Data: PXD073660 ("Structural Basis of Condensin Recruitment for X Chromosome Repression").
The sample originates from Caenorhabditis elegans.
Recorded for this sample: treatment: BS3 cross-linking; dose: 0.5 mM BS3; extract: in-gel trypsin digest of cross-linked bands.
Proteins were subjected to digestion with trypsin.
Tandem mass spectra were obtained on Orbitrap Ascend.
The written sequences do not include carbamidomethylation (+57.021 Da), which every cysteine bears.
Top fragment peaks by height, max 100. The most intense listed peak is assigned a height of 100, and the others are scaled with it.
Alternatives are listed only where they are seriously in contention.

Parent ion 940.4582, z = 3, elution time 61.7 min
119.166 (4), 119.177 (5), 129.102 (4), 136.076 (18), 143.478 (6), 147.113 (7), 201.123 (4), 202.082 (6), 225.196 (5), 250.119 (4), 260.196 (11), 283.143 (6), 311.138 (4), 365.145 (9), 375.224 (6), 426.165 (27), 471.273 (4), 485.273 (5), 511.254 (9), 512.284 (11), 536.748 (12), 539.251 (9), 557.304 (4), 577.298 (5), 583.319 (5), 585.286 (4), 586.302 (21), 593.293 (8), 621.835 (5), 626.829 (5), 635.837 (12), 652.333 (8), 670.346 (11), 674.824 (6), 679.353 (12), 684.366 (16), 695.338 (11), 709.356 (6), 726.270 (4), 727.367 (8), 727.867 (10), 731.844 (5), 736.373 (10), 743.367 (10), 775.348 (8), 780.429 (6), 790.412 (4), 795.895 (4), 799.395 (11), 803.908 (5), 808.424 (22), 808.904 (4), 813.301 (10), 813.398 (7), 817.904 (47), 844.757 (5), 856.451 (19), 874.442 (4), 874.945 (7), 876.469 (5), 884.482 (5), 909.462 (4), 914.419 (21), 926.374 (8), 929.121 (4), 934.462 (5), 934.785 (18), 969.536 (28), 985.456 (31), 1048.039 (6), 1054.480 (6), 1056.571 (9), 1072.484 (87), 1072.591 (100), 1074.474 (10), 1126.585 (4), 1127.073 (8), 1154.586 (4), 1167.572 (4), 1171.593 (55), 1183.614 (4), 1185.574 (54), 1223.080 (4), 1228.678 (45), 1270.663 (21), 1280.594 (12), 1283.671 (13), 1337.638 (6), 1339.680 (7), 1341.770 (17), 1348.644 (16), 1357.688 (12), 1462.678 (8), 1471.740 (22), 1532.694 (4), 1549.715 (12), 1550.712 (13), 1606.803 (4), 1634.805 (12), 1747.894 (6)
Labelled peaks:
147.11: y1 +K
260.20: y2 +L
375.22: y3 +D
512.28: y4 +H
583.32: y5 +A
684.37: y6 +T
799.40: y7 +D
914.42: y8 +D
985.46: y9 +A
1072.48: y10 +S
536.75: y10 2+
1185.57: y11 +I
593.29: y11 2+
1348.64: y12 +Y
674.82: y12 2+
1462.68: y13 +N
731.84: y13 2+
1549.72: y14 +S
844.76: y23 3+
557.30: b5
743.37: b7 +AD
856.45: b8 +L
969.54: b9 +L
485.27: b9 2+
1056.57: b10 +S
1171.59: b11 +D
586.30: b11 2+
1270.66: b12 +V
635.84: b12 2+
1357.69: b13 +S
679.35: b13 2+
1471.74: b14 +N
736.37: b14 2+
1634.81: b15 +Y
817.90: b15 2+
1747.89: b16 +I
874.44: b16 2+
1223.08: b23 2+
1280.59: b24 2+ +D
129.10: y1-H2O
1054.48: y10-H2O
1167.57: y11-H2O
1532.69: y14-NH3
577.30: b11-H2O 2+
626.83: b12-H2O 2+
1339.68: b13-H2O
670.35: b13-H2O 2+
727.37: b14-H2O 2+
727.87: b14-NH3 2+
808.90: b15-H2O 2+
1606.80: a15
934.46: parent-H2O 3+
934.79: parent-NH3 3+
201.12: int(LS)
202.08: int(SN)
365.15: int(SNY)
136.08: imm(Y)
874.95: b16 2+ isotope
1550.71: y14 isotope
Suggested sequence: ATDLRADLLSDVSNYISADDTAHDLK
Chance of being right: 99%
Alternative assignments: none in contention
Mods: none | Formula: C119H191N33O46 | Calculated monoisotopic mass: 2818.3621 Da | Matched intensity: 65% | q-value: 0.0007 | Source protein: Condensin complex subunit dpy-26 (dpy-26, G5EGE9) | Residues: 230-255 | Protein's organism: Caenorhabditis elegans | Neutral mass: 2818.353 Da